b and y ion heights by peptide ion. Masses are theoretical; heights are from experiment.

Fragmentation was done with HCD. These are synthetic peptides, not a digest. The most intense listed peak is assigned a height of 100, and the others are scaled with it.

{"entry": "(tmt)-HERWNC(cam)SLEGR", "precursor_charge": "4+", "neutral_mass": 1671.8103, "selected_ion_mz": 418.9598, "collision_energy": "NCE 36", "ms2": [[175.119, 49, "y1"], [184.118, 8, "b1^2+"], [232.140, 67, "y2"], [248.639, 2, "b2^2+"], [318.170, 20, "b5^3+"], [326.690, 34, "b3^2+"], [361.183, 100, "y3"], [367.229, 14, "b1"], [419.730, 24, "b4^2+"], [474.267, 41, "y4"], [476.751, 85, "b5^2+"], [496.272, 7, "b2"], [556.766, 15, "b6^2+"], [561.299, 13, "y5"], [600.283, 7, "b7^2+"], [652.373, 2, "b3"], [952.495, 2, "b5"]]}

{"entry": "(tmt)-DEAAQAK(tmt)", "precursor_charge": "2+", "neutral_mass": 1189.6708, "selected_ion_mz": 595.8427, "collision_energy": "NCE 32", "ms2": [[345.197, 85, "b1"], [376.276, 100, "y1"], [447.313, 56, "y2"], [474.240, 81, "b2"], [545.277, 62, "b3"], [575.371, 47, "y3"], [616.314, 63, "b4"], [646.409, 50, "y4"], [717.446, 73, "y5"], [744.373, 78, "b5"], [815.410, 53, "b6"], [846.488, 74, "y6"]]}

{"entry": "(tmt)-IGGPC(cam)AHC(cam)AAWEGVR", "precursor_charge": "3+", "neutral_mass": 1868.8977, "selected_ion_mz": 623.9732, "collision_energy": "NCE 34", "ms2": [[175.119, 34, "y1"], [274.187, 2, "y2"], [331.209, 38, "y3"], [343.254, 18, "b1"], [400.276, 14, "b2"], [457.297, 88, "b3"], [460.251, 11, "y4"], [461.742, 23, "b7^2+"], [541.757, 21, "b8^2+"], [543.251, 11, "y9^2+"], [554.350, 4, "b4"], [577.276, 14, "b9^2+"], [612.794, 14, "b10^2+"], [646.331, 23, "y5"], [705.834, 2, "b11^2+"], [707.311, 3, "y12^2+"], [714.381, 63, "b5"], [717.368, 36, "y6"], [735.822, 2, "y13^2+"], [764.333, 5, "y14^2+"], [770.355, 3, "b12^2+"], [785.418, 73, "b6"], [788.405, 63, "y7"], [798.866, 2, "b13^2+"], [922.477, 7, "b7"], [948.436, 100, "y8"], [1085.495, 26, "y9"], [1156.532, 9, "y10"], [1316.562, 3, "y11"], [1527.658, 1, "y14"]]}

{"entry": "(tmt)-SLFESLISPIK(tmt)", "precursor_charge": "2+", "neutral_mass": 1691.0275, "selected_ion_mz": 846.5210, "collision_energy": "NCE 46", "ms2": [[317.202, 98, "b1"], [376.276, 63, "y1"], [430.286, 75, "b2"], [489.360, 14, "y2"], [577.355, 43, "b3"], [586.413, 56, "y3"], [673.445, 40, "y4"], [706.397, 89, "b4"], [793.429, 100, "b5"], [906.513, 35, "b6"], [1019.597, 12, "b7"]]}